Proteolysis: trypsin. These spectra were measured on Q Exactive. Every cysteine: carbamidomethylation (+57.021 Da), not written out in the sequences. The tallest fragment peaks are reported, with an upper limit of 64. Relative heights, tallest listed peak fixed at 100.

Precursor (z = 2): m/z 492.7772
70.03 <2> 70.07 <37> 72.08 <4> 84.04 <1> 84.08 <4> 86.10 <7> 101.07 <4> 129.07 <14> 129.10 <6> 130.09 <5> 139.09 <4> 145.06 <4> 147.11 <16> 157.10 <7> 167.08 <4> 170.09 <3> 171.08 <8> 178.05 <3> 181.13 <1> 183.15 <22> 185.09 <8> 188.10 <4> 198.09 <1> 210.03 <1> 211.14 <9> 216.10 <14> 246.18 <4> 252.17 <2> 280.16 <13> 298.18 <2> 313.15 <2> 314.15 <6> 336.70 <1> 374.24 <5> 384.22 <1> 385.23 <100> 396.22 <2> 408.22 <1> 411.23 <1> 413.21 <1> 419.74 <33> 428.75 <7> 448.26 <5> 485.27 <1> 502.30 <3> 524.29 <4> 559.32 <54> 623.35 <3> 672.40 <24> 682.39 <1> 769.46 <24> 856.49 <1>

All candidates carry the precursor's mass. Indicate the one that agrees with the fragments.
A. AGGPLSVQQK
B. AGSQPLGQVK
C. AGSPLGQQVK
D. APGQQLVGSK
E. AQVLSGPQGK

The peptide is AGSPLGQQVK (C). The counts of b and y ions that match are 6 for A, 9 for B, 15 for C, 1 for D and 1 for E.

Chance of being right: 99%
Identified fragments: imm. P = 70.07; imm. V = 72.08; imm. Q-NH3 = 84.04; imm. K-NH3 = 84.08; imm. L/I = 86.10; a2 = 101.07; b2 = 129.07; y1-H2O = 129.10; y1-NH3 = 130.09; int(GS) = 145.06; y1 = 147.11; int(SP-CO) = 157.10; int(SP-H2O) = 167.08; int(PL-CO) = 183.15; int(SP) = 185.09; a3 = 188.10; b3-H2O = 198.09; int(PL) = 211.14; b3 = 216.10; y2 = 246.18; y5++ = 280.16; int(SPL) = 298.18; b4 = 313.15; int(GQQ) = 314.15; y6++ = 336.70; y3 = 374.24; y7++ = 385.23; int(PLGQ) = 396.22; b5-H2O = 408.22; y8-H2O++ = 419.74; y8++ = 428.75; y9-H2O++ = 448.26; y4-NH3 = 485.27; y4 = 502.30; int(PLGQQ) = 524.29; y5 = 559.32; int(PLGQQV) = 623.35; y6 = 672.40; y7 = 769.46; y8 = 856.49